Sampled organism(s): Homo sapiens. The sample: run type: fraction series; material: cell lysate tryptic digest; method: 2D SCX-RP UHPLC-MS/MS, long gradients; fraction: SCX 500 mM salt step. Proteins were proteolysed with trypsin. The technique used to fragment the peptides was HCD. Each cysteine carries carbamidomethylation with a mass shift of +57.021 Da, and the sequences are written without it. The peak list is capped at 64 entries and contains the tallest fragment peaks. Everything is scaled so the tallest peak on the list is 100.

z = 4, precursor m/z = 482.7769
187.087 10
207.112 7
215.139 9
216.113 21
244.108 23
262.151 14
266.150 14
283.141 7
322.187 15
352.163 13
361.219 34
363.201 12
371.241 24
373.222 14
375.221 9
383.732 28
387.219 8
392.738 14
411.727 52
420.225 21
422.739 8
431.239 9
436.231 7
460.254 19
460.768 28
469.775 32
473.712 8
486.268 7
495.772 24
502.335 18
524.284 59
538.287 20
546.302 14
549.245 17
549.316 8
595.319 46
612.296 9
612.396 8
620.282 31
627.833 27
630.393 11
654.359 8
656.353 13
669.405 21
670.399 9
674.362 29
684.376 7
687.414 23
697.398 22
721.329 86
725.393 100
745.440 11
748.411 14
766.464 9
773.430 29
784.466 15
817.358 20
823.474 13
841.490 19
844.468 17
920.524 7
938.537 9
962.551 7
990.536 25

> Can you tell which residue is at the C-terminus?
Arginine [R].

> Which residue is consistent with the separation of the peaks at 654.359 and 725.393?
With a residue mass of 71.037, alanine (A) matches the gap of 71.034.

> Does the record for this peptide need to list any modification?
Yes - deamidation on Q2.

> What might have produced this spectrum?
LQ(+0.98)SRPAAPPAPGPGQLTLR, secure

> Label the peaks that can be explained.
215.139 is a2, 266.150 is APP internal, 283.141 is PGQ internal, 363.201 is b7^2+, 371.241 is y3-H2O, 383.732 is y7-H2O^2+, 392.738 is y7^2+, 411.727 is b8^2+, 420.225 is PPAPG internal, 460.254 is b9^2+, 460.768 is y9-H2O^2+, 469.775 is y9^2+, 486.268 is b4, 495.772 is b10^2+, 502.335 is y4, 630.393 is y5, 654.359 is b6, 669.405 is y6-H2O, 687.414 is y6, 697.398 is a7, 725.393 is b7, 766.464 is y7-H2O, 784.466 is y7, 823.474 is y8-H2O, 841.490 is y8, 920.524 is y9-H2O, 938.537 is y9, 990.536 is b10

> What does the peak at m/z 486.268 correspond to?
m/z 486.268 is due to b4, that is, the first 4 residues (LQSR), charge 1+.

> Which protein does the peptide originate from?
Synaptic vesicle membrane protein VAT-1 homolog (VAT1, Q99536), residues 64 to 82.